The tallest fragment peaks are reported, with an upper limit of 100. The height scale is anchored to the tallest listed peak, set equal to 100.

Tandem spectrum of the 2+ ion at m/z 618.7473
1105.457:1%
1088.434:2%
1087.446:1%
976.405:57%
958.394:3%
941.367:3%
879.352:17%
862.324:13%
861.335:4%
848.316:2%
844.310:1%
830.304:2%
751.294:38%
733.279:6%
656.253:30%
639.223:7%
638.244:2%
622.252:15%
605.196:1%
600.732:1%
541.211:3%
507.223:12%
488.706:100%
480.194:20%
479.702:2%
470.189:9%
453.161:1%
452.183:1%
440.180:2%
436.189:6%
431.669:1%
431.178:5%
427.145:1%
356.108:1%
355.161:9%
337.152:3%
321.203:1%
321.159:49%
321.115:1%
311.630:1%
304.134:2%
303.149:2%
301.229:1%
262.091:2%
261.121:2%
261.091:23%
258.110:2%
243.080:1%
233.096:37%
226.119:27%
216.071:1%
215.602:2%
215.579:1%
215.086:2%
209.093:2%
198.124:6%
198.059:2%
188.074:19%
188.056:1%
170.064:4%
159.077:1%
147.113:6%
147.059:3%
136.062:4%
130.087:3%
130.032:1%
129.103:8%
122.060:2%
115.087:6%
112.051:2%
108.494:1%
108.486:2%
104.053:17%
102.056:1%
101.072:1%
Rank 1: MEPQEDADC(pam)K
Est. probability: 0.90
Not ruled out: n/a
Modified residues: propionamide on C9; Chemical formula: C48H77N13O21S2; Matched intensity: 85%; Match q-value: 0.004; Protein match: Sialic acid-specific 9-O-acetylesterase (PBR_0354, D8DY05); Protein positions: 155-164; Order not fixed by the main ion series: none
Fragment matches: immonium Q at 101.072, immonium E at 102.056, immonium M at 104.053, y1-H2O at 129.103, y1-NH3 at 130.087, y1 at 147.113, int(PQ-CO) at 198.124, int(PQ) at 226.119, a2 at 233.096, b2-H2O at 243.080, int(QE) at 258.110, b2 at 261.091, y2-H2O at 303.149, y2-NH3 at 304.134, y5 2+ at 311.630, y2 at 321.159, int(EPQ-H2O) at 337.152, int(EPQ) at 355.161, y7-H2O 2+ at 431.178, y7-NH3 2+ at 431.669, y3 at 436.189, y7 2+ at 440.180, int(PQED) at 470.189, y8-H2O 2+ at 479.702, y8-NH3 2+ at 480.194, y8 2+ at 488.706, y4 at 507.223, y5 at 622.252, int(PQEDAD) at 656.253, y6-H2O at 733.279, y6 at 751.294, y7-H2O at 861.335, y7-NH3 at 862.324, y7 at 879.352, y8-H2O at 958.394, y8 at 976.405, y9-H2O at 1087.446, y9 at 1105.457

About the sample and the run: Material from Segatella baroniae B14 was analysed. Proteolysis: trypsin. MS/MS on Q Exactive HF, fragmentation by HCD.